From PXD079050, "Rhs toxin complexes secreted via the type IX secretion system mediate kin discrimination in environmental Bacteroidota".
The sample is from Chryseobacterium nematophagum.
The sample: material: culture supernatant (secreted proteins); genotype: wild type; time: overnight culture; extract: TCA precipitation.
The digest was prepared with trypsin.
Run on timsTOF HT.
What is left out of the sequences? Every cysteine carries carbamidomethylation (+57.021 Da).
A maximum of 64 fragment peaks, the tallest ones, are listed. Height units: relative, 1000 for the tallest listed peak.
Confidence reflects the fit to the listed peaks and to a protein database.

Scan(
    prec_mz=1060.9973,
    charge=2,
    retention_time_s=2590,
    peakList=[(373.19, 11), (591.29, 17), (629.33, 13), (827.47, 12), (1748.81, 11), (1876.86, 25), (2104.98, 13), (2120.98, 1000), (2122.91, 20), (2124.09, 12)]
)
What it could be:
1. MIQVFDGEKGYFDQMGQK (0.60)
2. something unlisted (0.40)
Interpreted peaks: prec 2120.98, y16 1876.86, y5 591.29, b3 373.19, y15 1748.81